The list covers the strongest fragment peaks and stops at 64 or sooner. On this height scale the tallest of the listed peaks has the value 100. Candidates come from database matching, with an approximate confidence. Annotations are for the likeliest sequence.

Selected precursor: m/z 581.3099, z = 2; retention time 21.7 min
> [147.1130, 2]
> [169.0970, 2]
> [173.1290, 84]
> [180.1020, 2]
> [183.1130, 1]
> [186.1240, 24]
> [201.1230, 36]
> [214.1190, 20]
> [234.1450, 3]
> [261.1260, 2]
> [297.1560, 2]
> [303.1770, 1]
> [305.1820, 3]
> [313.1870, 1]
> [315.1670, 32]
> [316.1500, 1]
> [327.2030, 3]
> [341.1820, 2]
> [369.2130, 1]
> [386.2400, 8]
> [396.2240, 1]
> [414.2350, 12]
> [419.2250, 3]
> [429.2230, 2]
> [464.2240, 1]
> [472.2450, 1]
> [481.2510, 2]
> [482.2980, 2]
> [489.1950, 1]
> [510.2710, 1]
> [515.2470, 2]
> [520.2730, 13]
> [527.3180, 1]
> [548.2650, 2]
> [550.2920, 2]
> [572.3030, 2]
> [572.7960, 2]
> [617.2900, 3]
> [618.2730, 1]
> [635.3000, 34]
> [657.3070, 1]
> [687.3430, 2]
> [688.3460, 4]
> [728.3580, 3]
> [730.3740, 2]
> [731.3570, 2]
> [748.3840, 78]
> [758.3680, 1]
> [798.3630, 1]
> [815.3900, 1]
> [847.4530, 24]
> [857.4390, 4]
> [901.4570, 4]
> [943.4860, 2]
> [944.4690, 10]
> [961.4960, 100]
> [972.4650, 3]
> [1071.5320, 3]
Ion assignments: y1 +K 147.1130; y2 +S 234.1450; y3 +A 305.1820; y4 +N 419.2250; y5 +T 520.2730; y6 +D 635.3000; y7 +I 748.3840; y8 +V 847.4530; y9 +N 961.4960; y9++ 481.2510; b2 +TV 201.1230; b3 +N 315.1670; b4 +V 414.2350; b5 +I 527.3180; b8 +DTN 857.4390; y6-H2O 617.2900; y6-NH3 618.2730; y7-H2O 730.3740; y7-NH3 731.3570; y9-H2O 943.4860; y9-NH3 944.4690; y9-H2O++ 472.2450; b2-H2O 183.1130; b3-H2O 297.1560; b4-H2O 396.2240; a2 173.1290; a4 386.2400; parent-H2O++ 572.3030; parent-NH3++ 572.7960; int. VN-CO 186.1240; int. VN 214.1190; int. VNV 313.1870; int. NVI 327.2030
Match: TVNVIDTNASK - 0.99
PTMs: none
Elemental formula: C48H84N14O19
Mass error: +1.3 ppm
Share of listed intensity explained: 91%
Order not fixed by the main ion series: T1-V2

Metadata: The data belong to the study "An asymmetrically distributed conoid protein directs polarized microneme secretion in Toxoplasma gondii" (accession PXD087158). Sample organism: Toxoplasma gondii ME49. Sample conditions: extract: streptavidin enrichment of biotinylated proteins, in-gel tryptic digest. The proteins had been digested by trypsin.